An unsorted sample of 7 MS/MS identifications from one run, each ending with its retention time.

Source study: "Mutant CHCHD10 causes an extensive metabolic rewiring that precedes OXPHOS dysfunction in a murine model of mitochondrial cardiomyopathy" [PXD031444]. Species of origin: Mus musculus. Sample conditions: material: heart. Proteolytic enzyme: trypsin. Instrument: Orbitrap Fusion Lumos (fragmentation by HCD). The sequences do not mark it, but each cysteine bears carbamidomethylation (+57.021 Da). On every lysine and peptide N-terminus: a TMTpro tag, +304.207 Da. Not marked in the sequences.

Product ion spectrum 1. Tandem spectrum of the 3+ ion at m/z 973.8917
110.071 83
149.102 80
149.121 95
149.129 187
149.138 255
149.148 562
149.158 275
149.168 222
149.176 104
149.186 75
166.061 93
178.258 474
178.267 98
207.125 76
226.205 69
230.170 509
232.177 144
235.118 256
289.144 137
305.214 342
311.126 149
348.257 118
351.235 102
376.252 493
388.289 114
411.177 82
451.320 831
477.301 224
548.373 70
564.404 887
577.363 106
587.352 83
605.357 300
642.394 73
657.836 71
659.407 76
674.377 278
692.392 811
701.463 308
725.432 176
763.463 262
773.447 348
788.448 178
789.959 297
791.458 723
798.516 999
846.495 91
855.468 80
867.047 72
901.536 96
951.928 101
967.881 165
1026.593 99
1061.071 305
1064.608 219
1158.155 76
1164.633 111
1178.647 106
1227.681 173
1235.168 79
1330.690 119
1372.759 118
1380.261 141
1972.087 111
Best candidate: ATQSVPKEEISNNNPHLK isolated at M+1
Match probability: 90%
Fragment ions: 451.320 y1 | 564.404 y2 | 701.463 y3 | 351.235 y3^2 | 798.516 y4 | 1026.593 y6 | 1227.681 y8 | 1064.608 y13^2 | 376.252 b1 | 477.301 b2 | 605.357 b3 | 692.392 b4 | 791.458 b5 | 725.432 b8^2 | 789.959 b9^2 | 846.495 b10^2 | 1061.071 b14^2 | 587.352 b3-H2O | 674.377 b4-H2O | 773.447 b5-H2O | 348.257 a1 | 577.363 a3 | 763.463 a5 | 967.881 precursor-NH3^3 | 207.125 int(PH-CO) | 235.118 int(PH) | 659.407 int(PKE) | 788.448 int(PKEE) | 901.536 int(PKEEI) | 110.071 imm H | 305.214 whole tag
RT: 39.4 min

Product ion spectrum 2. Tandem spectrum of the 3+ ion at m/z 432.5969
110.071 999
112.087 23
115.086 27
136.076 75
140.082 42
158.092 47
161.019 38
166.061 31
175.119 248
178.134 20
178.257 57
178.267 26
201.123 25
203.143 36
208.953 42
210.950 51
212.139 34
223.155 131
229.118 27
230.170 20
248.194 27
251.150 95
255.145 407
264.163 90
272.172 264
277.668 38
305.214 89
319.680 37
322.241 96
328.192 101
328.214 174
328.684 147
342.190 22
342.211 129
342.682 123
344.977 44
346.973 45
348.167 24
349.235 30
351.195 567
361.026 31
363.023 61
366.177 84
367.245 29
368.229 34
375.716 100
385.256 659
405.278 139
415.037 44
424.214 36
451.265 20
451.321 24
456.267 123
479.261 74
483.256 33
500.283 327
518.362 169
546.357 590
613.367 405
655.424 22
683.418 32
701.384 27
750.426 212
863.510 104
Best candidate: QIHIDIPR
Match probability: 99%
Fragment ions: 175.119 y1 | 272.172 y2 | 385.256 y3 | 500.283 y4 | 613.367 y5 | 750.426 y6 | 375.716 y6^2 | 863.510 y7 | 546.357 b2 | 683.418 b3 | 342.211 b3^2 | 456.267 b5^2 | 158.092 y1-NH3 | 255.145 y2-NH3 | 367.245 y3-H2O | 368.229 y3-NH3 | 483.256 y4-NH3 | 405.278 a1 | 518.362 a2 | 655.424 a3 | 201.123 int(ID-CO) | 223.155 int(IH-CO) | 229.118 int(ID) | 251.150 int(IH) | 366.177 int(HID) | 479.261 int(IHID) | 110.071 imm H | 112.087 imm R-NH3 | 305.214 whole tag
RT: 49.1 min

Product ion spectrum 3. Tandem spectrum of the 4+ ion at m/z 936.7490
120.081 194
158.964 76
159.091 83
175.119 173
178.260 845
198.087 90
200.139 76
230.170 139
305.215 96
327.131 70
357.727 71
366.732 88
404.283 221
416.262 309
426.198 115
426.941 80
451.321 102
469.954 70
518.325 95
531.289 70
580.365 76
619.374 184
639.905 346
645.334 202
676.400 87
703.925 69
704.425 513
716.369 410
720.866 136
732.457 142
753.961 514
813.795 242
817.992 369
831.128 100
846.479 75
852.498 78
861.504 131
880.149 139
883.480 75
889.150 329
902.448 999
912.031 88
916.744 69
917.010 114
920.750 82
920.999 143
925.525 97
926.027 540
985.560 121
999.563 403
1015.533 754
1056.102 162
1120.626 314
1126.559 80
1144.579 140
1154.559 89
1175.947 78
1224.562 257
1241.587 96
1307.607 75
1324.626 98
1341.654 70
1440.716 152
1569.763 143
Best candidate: VNTLNKEVQSEFIEVM[+15.9949]NEIWANDQIR
Match probability: 99%
Fragment ions: 175.119 y1 | 416.262 y3 | 531.289 y4 | 645.334 y5 | 716.369 y6 | 902.448 y7 | 1015.533 y8 | 1144.579 y9 | 404.283 b1 | 518.325 b2 | 619.374 b3 | 732.457 b4 | 639.905 b6^2 | 704.425 b7^2 | 753.961 b8^2 | 817.992 b9^2 | 861.504 b10^2 | 926.027 b11^2 | 999.563 b12^2 | 1056.102 b13^2 | 1120.626 b14^2 | 1126.559 y9-H2O | 1241.587 y10-NH3 | 1341.654 y11-CH4SO | 1440.716 y12-CH4SO | 1569.763 y13-CH4SO | 852.498 b10-H2O^2 | 920.750 precursor-CH4SO^4 | 676.400 int(NKE) | 120.081 imm F | 159.091 imm W | 305.215 whole tag | 920.999 precursor-CH4SO^4 iso1
RT: 98.0 min

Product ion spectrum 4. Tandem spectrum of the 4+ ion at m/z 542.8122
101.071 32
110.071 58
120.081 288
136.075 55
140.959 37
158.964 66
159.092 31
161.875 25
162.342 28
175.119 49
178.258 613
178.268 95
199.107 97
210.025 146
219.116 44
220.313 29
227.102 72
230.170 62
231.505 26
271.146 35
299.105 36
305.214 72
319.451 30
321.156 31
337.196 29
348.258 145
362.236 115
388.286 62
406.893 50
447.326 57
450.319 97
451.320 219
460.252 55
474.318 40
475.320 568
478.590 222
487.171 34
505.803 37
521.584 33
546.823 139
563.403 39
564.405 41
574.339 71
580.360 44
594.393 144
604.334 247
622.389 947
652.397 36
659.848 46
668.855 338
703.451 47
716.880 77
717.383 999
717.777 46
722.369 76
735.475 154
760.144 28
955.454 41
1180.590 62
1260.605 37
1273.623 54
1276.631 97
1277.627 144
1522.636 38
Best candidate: GLFLPEDENLREK
Match probability: 99%
Fragment ions: 451.320 y1 | 580.360 y2 | 546.823 y6^2 | 604.334 y7^2 | 668.855 y8^2 | 717.383 y9^2 | 478.590 y9^3 | 362.236 b1 | 475.320 b2 | 622.389 b3 | 735.475 b4 | 659.848 y8-H2O^2 | 447.326 a2 | 594.393 a3 | 199.107 int(PE-CO) | 227.102 int(PE) | 120.081 imm F | 305.214 whole tag
RT: 63.7 min

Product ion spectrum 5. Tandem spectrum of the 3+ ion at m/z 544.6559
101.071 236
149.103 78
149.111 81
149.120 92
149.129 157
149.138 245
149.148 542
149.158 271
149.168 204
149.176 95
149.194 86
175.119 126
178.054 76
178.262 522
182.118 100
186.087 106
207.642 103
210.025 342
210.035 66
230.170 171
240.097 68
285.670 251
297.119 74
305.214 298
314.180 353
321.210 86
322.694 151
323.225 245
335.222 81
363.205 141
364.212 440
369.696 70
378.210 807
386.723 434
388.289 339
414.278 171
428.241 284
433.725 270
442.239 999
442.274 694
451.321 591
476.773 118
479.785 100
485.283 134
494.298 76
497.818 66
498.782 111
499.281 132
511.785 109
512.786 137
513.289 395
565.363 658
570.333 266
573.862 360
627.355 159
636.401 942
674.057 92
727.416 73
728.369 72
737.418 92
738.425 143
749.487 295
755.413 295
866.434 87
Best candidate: HQGQQLANK
Match probability: 99%
Fragment ions: 451.321 y1 | 565.363 y2 | 636.401 y3 | 749.487 y4 | 442.274 b1 | 570.333 b2 | 285.670 b2^2 | 627.355 b3 | 314.180 b3^2 | 755.413 b4 | 378.210 b4^2 | 442.239 b5^2 | 498.782 b6^2 | 369.696 b4-NH3^2 | 433.725 b5-NH3^2 | 414.278 a1 | 727.416 a4 | 186.087 int(QG) | 101.071 imm Q | 305.214 whole tag | 499.281 b6^2 iso1
RT: 15.6 min

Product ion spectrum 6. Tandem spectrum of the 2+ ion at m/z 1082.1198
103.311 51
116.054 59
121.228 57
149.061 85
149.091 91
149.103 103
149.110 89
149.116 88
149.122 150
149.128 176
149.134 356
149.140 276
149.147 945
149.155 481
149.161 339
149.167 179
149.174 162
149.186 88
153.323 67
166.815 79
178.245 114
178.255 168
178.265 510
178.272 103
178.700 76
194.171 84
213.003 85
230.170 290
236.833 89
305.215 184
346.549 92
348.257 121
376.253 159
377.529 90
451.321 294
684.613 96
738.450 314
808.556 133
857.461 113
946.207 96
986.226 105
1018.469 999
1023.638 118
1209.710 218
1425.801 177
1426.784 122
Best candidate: AKTNADTDGMVK
Match probability: 99%
Fragment ions: 451.321 y1 | 738.450 y4 | 376.253 b1 | 808.556 b2 | 1023.638 b4 | 1209.710 b6 | 1425.801 b8 | 348.257 a1 | 305.215 whole tag
RT: 32.4 min

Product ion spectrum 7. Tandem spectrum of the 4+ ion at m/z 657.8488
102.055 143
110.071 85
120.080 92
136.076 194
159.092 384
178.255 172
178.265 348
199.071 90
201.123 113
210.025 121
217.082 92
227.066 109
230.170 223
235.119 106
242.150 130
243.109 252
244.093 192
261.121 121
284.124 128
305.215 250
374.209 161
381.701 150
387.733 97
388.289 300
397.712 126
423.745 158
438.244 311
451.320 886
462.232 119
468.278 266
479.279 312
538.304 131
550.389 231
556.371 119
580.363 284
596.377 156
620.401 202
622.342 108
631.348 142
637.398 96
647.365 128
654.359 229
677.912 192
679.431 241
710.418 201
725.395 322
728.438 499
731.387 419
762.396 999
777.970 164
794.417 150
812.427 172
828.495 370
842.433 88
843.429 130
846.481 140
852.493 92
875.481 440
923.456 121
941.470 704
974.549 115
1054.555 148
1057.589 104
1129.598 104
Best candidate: YHAAVLTNSAEWEAACVK
Match probability: 99%
Fragment ions: 451.320 y1 | 550.389 y2 | 710.418 y3 | 852.493 y5 | 468.278 b1 | 374.209 b4^2 | 846.481 b5 | 423.745 b5^2 | 631.348 b9^2 | 731.387 b11^2 | 622.342 b9-H2O^2 | 242.150 int(AAV) | 102.055 imm E | 110.071 imm H | 136.076 imm Y | 159.092 imm W | 305.215 whole tag
Probably mixed in: SSPADLVTVTDQKVEK (4+), giving 479.279 b2 | 580.363 y2 | 647.365 b4 | 679.431 y3 | 762.396 b5 | 875.481 b6 | 974.549 b7
RT: 61.7 min